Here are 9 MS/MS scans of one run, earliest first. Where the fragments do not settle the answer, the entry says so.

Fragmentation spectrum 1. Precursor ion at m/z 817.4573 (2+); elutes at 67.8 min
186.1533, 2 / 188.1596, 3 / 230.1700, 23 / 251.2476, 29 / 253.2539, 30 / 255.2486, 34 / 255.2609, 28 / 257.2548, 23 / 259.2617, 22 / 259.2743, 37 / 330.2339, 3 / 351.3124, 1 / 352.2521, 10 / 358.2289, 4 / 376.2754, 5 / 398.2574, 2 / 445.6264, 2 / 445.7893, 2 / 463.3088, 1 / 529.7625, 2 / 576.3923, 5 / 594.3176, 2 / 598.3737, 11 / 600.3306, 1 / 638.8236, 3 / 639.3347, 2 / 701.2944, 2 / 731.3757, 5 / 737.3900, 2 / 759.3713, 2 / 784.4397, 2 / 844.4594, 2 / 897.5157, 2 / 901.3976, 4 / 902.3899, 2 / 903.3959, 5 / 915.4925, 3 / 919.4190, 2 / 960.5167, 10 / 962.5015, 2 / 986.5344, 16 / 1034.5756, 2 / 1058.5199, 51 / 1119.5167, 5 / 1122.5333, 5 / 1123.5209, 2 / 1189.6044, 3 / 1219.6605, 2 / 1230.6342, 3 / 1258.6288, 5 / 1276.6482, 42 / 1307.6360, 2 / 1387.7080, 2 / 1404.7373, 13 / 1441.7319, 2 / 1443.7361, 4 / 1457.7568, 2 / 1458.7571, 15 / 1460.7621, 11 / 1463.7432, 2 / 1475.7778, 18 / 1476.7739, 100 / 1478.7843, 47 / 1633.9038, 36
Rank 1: [TMT6plex]-QGGQHIADISK[TMT6plex] plus a sodium ion in place of a proton (+21.982 Da), site not determined, probability 40%
Marked peaks:
mz,ion
376.2754,y1
463.3088,y2
576.3923,y3
784.4397,y5
897.5157,y6
1034.5756,y7
1219.6605,y9
358.2289,b1
600.3306,b4
737.3900,b5
1058.5199,b8
529.7625,b8++
1258.6288,b10
330.2339,a1
1230.6342,a10
1633.9038,parent
230.1700,cleaved tag

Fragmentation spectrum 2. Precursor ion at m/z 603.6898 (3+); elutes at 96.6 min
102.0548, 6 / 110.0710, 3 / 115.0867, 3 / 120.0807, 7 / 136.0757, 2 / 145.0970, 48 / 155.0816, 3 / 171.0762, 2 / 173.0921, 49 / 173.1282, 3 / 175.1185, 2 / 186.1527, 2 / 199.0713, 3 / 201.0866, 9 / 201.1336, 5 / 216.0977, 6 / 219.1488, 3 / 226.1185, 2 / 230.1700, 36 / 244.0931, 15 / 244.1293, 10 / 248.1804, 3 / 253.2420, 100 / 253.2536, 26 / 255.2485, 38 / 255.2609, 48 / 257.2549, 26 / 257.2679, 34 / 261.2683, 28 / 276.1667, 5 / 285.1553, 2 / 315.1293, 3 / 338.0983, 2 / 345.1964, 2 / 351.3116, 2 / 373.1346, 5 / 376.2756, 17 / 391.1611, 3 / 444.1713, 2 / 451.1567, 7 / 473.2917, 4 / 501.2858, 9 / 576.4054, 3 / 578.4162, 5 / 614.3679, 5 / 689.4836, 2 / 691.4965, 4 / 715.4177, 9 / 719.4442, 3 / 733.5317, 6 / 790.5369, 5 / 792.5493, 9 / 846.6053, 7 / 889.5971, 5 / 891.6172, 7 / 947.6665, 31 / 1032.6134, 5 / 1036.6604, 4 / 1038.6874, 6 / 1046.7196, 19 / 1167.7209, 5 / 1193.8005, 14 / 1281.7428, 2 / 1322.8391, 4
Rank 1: TAAENEFVTLK[TMT6plex]K[TMT6plex], probability 99%
Error: +1.4 ppm
Marked peaks:
mz,ion
376.2756,y1
733.5317,y2
947.6665,y4
1046.7196,y5
1193.8005,y6
1322.8391,y7
173.0921,b2
244.1293,b3
155.0816,b2-H2O
226.1185,b3-H2O
145.0970,a2
315.1293,int. AEN
373.1346,int. ENE
391.1611,int. NEF
444.1713,int. AENE
102.0548,imm E
120.0807,imm F
230.1700,cleaved tag

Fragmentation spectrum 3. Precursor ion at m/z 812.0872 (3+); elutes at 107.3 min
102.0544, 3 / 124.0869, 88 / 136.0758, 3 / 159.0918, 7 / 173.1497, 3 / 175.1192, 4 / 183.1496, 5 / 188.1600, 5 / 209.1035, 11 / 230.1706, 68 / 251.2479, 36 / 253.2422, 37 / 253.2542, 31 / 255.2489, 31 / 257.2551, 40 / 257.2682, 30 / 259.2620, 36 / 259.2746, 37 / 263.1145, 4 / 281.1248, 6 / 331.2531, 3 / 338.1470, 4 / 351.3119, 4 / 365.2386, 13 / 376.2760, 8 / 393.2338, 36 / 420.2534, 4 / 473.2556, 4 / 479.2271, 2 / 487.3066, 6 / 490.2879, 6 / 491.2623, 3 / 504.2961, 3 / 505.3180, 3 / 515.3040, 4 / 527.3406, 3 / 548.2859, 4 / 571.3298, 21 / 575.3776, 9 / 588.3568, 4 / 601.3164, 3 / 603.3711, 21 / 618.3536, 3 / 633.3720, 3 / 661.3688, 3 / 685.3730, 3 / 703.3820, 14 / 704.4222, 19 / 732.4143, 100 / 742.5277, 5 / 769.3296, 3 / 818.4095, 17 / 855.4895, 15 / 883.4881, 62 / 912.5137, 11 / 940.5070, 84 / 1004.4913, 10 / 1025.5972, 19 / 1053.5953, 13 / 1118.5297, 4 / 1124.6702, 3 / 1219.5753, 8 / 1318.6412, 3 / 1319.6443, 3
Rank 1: no confident match

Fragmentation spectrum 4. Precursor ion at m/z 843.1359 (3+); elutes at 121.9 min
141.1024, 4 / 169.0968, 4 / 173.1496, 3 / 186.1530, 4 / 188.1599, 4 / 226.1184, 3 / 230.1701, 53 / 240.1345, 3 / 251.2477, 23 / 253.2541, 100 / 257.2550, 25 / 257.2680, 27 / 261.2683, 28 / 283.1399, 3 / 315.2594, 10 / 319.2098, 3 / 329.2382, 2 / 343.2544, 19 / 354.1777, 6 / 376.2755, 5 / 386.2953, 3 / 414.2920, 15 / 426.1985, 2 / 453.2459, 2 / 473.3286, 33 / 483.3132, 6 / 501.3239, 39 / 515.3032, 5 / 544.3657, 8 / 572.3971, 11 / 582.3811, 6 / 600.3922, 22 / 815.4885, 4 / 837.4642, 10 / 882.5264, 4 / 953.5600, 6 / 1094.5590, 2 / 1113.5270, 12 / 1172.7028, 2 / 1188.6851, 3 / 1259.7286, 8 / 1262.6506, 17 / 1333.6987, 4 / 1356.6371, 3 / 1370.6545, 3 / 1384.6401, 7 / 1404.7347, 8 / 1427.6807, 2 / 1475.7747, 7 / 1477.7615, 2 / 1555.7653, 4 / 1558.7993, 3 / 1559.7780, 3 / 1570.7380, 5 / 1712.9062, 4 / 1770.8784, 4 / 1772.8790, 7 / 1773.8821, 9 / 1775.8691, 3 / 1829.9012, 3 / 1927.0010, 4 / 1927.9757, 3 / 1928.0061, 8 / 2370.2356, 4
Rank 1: [TMT6plex]-LASVPAGGAVAAAPAAADAAEAPK[TMT6plex] + a sodium ion in place of a proton (+21.982 Da) (site open), probability 90%
Marked peaks:
mz,ion
376.2755,y1
473.3286,y2
544.3657,y3
815.4885,y6
1094.5590,y9
1262.6506,y11
1333.6987,y12
1404.7347,y13
1475.7747,y14
1928.0061,y20
343.2544,b1
414.2920,b2
501.3239,b3
600.3922,b4
882.5264,b8
953.5600,b9
1712.9062,b18
483.3132,b3-H2O
582.3811,b4-H2O
315.2594,a1
386.2953,a2
572.3971,a4
837.4642,parent-NH3+++
226.1184,int. PAG
240.1345,int. AAP
283.1399,int. PAGG
354.1777,int. PAGGA
453.2459,int. PAGGAV
230.1701,cleaved tag

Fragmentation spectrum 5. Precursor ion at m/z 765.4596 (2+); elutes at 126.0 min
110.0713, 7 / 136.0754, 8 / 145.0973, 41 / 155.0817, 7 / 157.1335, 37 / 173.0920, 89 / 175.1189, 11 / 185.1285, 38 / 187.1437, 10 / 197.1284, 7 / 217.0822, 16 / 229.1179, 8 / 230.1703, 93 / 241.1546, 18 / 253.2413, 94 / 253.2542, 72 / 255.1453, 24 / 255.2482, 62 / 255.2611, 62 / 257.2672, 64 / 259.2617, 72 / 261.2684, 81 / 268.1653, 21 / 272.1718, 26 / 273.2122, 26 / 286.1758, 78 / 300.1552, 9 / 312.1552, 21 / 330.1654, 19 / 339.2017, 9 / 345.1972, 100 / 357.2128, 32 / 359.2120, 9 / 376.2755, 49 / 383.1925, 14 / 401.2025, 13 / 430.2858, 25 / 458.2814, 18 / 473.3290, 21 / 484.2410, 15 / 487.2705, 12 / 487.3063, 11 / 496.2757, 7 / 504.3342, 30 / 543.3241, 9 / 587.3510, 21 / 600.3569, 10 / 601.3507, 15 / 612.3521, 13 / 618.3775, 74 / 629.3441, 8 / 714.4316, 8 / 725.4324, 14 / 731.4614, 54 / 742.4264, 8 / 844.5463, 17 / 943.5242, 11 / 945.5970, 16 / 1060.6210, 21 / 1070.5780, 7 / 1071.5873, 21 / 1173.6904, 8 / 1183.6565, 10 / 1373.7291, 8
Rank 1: TAIAIDTIINQK[TMT6plex], probability 99%
Error: +1.2 ppm
Marked peaks:
mz,ion
376.2755,y1
504.3342,y2
618.3775,y3
731.4614,y4
844.5463,y5
945.5970,y6
1060.6210,y7
587.3510,y8++
173.0920,b2
286.1758,b3
357.2128,b4
487.3063,y2-NH3
601.3507,y3-NH3
714.4316,y4-NH3
155.0817,b2-H2O
268.1653,b3-H2O
339.2017,b4-H2O
145.0973,a2
300.1552,int. AID
312.1552,int. IDT-H2O
330.1654,int. IDT
401.2025,int. AIDT
230.1703,cleaved tag

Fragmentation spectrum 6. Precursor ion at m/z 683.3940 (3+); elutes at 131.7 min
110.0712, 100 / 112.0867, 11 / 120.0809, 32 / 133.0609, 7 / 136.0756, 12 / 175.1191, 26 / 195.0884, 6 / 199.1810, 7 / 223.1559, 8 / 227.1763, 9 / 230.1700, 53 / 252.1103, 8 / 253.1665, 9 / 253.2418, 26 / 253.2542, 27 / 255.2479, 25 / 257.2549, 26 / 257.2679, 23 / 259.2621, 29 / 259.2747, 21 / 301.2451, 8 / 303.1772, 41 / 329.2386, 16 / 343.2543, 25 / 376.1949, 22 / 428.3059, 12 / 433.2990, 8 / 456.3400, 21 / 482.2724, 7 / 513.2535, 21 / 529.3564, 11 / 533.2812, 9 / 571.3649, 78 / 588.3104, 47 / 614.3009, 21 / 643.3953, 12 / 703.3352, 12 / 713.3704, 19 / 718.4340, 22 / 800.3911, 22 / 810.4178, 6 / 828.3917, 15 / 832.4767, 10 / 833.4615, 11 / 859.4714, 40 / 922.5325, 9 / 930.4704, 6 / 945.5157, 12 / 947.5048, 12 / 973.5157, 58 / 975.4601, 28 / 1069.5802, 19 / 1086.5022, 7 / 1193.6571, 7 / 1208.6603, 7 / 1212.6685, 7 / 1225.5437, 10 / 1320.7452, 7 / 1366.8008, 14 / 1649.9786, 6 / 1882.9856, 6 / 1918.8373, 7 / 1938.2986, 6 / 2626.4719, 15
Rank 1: [TMT6plex]-VVTGGTDNHLILVDLRP, probability 65%
Marked peaks:
mz,ion
329.2386,b1
428.3059,b2
529.3564,b3
643.3953,b5
859.4714,b7
973.5157,b8
832.4767,b14++
482.2724,y4-H2O
301.2451,a1
945.5157,a8
110.0712,imm H
112.0867,imm R-NH3
230.1700,cleaved tag

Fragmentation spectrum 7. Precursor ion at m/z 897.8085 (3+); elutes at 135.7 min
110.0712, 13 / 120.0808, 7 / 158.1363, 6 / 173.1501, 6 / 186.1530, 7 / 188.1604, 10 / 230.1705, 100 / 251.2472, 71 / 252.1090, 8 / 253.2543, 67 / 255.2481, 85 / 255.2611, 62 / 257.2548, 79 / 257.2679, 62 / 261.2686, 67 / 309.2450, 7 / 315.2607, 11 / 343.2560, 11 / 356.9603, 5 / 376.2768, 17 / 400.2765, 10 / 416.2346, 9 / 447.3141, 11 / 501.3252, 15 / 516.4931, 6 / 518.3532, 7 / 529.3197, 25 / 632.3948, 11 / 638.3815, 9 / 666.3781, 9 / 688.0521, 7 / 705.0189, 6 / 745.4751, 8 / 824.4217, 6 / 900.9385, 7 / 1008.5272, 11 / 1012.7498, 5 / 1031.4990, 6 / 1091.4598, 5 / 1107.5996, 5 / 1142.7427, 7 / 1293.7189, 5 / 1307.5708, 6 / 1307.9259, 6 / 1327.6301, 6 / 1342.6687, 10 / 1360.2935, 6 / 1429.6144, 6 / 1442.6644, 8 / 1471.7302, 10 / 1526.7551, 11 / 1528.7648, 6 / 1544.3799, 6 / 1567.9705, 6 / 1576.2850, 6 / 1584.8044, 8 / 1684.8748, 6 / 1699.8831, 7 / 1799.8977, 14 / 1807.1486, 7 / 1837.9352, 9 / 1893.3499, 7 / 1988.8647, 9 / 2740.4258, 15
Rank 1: [TMT6plex]-LGEHNIDVLEGNEQFINAAK[TMT6plex] + a sodium ion in place of a proton (+21.982 Da) (site open), probability 90%
Marked peaks:
mz,ion
376.2768,y1
447.3141,y2
518.3532,y3
632.3948,y4
745.4751,y5
1471.7302,y11
1584.8044,y12
343.2560,b1
400.2765,b2
529.3197,b3
666.3781,b4
1008.5272,b7
1107.5996,b8
1799.8977,b14
315.2607,a1
501.3252,a3
638.3815,a4
110.0712,imm H
120.0808,imm F
230.1705,cleaved tag

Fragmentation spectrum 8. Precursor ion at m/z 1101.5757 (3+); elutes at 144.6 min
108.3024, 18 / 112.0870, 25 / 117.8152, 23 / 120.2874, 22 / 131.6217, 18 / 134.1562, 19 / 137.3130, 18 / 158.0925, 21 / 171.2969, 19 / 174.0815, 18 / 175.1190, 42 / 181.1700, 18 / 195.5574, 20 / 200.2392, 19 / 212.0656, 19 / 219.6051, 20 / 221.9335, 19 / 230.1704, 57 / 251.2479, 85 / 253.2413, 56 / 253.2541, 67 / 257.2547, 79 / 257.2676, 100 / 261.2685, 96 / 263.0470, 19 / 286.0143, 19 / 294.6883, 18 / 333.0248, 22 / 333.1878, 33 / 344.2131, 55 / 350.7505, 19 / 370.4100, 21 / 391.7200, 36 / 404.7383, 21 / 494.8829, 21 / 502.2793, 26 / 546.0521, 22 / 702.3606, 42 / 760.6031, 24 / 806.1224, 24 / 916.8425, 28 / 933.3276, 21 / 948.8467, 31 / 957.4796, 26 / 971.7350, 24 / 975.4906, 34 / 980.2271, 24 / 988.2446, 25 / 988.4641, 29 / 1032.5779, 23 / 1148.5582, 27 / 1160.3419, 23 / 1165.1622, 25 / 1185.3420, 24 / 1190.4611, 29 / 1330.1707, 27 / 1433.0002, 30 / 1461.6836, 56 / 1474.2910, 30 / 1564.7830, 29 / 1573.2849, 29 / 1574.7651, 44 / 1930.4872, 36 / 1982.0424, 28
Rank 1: [TMT6plex]-NTGAEVSSILEERILGQQTQTNLEETGR, probability 90%
Error: +3.0 ppm; Cleavage: one end was not made by the enzyme
Marked peaks:
mz,ion
175.1190,y1
333.1878,y3
1148.5582,y10
1461.6836,y13
1574.7651,y14
344.2131,b1
502.2793,b3
702.3606,b5
975.4906,b8
1564.7830,b27++
158.0925,y1-NH3
957.4796,b8-H2O
112.0870,imm R-NH3
230.1704,cleaved tag

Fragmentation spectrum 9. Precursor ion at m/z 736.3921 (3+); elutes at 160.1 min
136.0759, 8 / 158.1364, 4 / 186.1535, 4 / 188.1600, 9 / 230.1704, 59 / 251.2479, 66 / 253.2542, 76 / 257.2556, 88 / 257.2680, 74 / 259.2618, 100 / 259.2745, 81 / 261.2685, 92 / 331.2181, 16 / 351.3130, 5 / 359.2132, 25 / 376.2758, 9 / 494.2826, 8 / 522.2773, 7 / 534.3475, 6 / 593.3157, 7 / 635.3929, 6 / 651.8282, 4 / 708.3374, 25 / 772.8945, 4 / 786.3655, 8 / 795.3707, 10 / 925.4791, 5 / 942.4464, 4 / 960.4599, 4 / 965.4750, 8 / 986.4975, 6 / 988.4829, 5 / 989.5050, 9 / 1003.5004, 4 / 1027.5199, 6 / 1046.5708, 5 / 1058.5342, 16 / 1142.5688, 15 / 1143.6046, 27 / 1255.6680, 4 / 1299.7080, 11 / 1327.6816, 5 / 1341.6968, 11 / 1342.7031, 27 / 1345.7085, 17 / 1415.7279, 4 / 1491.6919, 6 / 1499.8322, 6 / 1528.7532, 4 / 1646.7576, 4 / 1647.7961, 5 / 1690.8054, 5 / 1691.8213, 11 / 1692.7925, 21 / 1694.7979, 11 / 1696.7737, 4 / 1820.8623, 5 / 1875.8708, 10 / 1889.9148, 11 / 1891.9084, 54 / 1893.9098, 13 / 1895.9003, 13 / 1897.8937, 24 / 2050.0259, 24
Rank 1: [TMT6plex]-EYADSLGVPFLETSAK[TMT6plex] with a sodium ion in place of a proton (+21.982 Da) (unlocalised), probability 90%
Marked peaks:
mz,ion
376.2758,y1
534.3475,y3
635.3929,y4
1046.5708,y7
1143.6046,y8
1299.7080,y10
1499.8322,y12
359.2132,b1
522.2773,b2
593.3157,b3
708.3374,b4
795.3707,b5
965.4750,b7
331.2181,a1
494.2826,a2
136.0759,imm Y
230.1704,cleaved tag

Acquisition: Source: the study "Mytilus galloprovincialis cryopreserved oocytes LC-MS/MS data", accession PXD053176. Species: Mytilus galloprovincialis. Sample details: material: oocytes; multiplexed conditions: seawater control, DMSO 1.5 M, ethylene glycol 1.5 M, each cryoprotectant with flash freezing or monitored slow freezing; fraction: 4. Digestion protease: trypsin. These spectra were measured on LTQ Orbitrap Elite.